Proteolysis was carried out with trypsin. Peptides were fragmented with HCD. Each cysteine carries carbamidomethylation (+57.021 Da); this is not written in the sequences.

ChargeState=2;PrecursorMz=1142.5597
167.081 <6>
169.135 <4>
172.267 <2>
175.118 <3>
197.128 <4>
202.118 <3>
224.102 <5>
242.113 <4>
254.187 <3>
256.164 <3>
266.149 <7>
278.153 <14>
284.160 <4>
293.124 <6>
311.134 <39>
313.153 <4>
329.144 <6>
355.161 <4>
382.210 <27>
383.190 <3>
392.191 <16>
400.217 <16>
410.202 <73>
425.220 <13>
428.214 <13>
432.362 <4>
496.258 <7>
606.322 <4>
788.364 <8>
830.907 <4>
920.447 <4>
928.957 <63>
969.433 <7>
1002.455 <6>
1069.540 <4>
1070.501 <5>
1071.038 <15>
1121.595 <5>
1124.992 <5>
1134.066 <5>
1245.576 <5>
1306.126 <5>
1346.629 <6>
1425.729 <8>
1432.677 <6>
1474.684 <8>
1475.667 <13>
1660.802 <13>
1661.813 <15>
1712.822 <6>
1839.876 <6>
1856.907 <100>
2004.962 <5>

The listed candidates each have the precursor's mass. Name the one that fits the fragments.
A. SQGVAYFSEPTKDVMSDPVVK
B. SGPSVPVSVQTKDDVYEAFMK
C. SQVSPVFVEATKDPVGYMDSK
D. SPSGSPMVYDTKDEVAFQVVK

B: SGPSVPVSVQTKDDVYEAFMK.

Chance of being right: 0.99
Fragment matches:
- 278.153: y2
- 425.220: y3
- 496.258: y4
- 788.364: y6
- 1002.455: y8
- 1245.576: y10
- 1346.629: y11
- 1474.684: y12
- 1856.907: y16
- 928.957: y16++
- 242.113: b3
- 329.144: b4
- 428.214: b5
- 1839.876: y16-NH3
- 920.447: y16-NH3++
- 224.102: b3-H2O
- 311.134: b4-H2O
- 410.202: b5-H2O
- 606.322: b7-H2O
- 400.217: a5
- 169.135: int(VP-CO)
- 197.128: int(VP)
- 266.149: int(PSV-H2O)
- 284.160: int(PSV)